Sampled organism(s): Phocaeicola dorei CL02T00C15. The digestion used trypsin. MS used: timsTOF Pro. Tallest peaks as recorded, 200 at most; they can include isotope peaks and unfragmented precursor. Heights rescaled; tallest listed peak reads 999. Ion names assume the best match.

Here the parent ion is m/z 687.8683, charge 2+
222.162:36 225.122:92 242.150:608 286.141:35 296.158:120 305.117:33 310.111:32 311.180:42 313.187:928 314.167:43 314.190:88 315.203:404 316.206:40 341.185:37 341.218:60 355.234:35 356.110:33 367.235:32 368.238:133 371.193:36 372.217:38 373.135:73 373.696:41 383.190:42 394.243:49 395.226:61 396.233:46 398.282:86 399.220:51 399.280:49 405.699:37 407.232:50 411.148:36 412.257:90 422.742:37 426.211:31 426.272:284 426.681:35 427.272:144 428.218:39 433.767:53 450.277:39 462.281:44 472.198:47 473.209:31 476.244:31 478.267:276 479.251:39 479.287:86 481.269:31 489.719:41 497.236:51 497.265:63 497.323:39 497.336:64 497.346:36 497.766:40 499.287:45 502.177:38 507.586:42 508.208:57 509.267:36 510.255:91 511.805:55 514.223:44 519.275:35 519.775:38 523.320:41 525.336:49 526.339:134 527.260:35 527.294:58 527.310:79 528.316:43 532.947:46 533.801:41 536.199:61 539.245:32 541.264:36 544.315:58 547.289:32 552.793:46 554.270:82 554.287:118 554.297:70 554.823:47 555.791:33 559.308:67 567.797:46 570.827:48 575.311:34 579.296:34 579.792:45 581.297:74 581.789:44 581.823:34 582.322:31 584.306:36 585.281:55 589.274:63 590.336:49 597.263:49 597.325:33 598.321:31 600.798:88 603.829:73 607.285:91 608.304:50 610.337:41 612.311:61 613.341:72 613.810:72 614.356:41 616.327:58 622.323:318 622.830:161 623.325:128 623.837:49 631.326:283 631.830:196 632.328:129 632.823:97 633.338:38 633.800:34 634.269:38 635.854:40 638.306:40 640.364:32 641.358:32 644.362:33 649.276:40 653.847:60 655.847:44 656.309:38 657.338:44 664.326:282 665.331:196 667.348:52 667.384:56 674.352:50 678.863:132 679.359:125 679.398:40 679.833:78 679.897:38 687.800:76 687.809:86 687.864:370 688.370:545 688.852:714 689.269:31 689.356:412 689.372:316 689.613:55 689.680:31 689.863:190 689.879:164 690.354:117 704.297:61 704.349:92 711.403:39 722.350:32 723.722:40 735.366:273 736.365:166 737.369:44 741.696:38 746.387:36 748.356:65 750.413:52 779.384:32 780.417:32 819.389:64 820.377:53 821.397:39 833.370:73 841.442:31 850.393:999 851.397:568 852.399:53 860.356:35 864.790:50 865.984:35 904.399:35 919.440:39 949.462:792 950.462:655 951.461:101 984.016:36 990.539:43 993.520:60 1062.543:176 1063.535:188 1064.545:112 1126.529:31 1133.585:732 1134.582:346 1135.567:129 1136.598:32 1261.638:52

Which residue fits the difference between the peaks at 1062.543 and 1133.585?
Peak-to-peak difference 71.042; matches alanine (A), residue mass 71.037.

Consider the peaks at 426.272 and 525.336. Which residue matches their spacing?
The gap is 99.064, which matches valine (V), residue mass 99.068.

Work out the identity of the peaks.
y_3 315.203, y_4 478.267, y_6 664.326, y_7 735.366, y_8 850.393, y_9 949.462, y_10 1062.543, y_11 1133.585, y_12 1261.638, y_12^2 631.326, b_2 242.150, b_3 313.187, b_4 426.272, b_5 525.336, b_6 640.364, b_7 711.403, y_8-NH3 833.370, y_12-H2O^2 622.323, b_2-NH3 225.122, b_3-NH3 296.158, b_8-H2O 750.413, a_5 497.346, p-H2O^2 678.863, p^2 687.864, int VDA 286.141, int DAGE 373.135, int ALVD 399.220, int QALV 412.257, b_3 M+1 314.190, y_3 M+1 316.206, b_4 M+1 427.272, y_12-H2O^2 M+1 622.830, y_12^2 M+1 631.830, y_12^2 M+2 632.328, y_6 M+1 665.331, p-H2O^2 M+1 679.359, p^2 M+1 688.370, y_7 M+1 736.365, y_7 M+2 737.369, y_8 M+1 851.397, y_8 M+2 852.399, y_9 M+1 950.462, y_9 M+2 951.461, y_11 M+1 1134.582

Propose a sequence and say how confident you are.
IQALVDAGEYPAK
Assignment confidence: high, 99%

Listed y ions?
y3, y4, y6, y7, y8, y9, y10, y11 and y12.

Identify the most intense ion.
The peak at m/z 850.393 is the ion y_8, which here means the last 8 residues (DAGEYPAK), charge 1+.

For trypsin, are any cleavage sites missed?
It has none.

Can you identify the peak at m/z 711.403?
At m/z 711.403 the ion is b_7, which denotes the first 7 residues (IQALVDA), charge 1+.